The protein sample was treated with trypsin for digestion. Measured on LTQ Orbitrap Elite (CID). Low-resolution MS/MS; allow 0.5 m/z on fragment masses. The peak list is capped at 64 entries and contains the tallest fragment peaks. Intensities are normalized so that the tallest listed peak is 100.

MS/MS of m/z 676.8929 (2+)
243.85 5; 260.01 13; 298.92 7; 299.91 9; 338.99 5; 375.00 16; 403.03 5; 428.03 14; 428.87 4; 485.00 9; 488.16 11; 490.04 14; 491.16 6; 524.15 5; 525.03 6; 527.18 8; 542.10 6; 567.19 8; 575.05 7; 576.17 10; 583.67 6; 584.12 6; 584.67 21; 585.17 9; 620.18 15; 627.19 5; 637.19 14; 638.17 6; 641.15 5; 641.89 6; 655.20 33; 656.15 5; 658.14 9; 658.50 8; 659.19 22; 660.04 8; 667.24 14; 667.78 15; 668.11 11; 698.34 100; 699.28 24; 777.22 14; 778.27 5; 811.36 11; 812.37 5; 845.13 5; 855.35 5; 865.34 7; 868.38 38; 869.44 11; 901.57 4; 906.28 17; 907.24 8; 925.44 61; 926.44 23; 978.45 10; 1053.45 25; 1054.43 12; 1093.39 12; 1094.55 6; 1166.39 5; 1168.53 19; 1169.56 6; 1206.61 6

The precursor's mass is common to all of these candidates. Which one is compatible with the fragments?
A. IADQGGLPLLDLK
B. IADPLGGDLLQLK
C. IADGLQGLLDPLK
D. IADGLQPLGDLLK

Candidate A.

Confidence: 99%
Peak labels:
  260.01 y2
  375.00 y3
  488.16 y4
  698.34 y6
  811.36 y7
  868.38 y8
  925.44 y9
  1053.45 y10
  527.18 y10(2+)
  1168.53 y11
  584.67 y11(2+)
  620.18 y12(2+)
  299.91 b3
  428.03 b4
  485.00 b5
  542.10 b6
  655.20 b7
  865.34 b9
  978.45 b10
  1093.39 b11
  1206.61 b12
  584.12 y5-17
  524.15 b6-18
  525.03 b6-17
  637.19 b7-18
  627.19 a7
  667.78 precursor-18(2+)
  428.87 b4 isotope
  656.15 b7 isotope
  699.28 y6 isotope
  812.37 y7 isotope
  869.44 y8 isotope
  926.44 y9 isotope
  1054.43 y10 isotope
  1094.55 b11 isotope
  1169.56 y11 isotope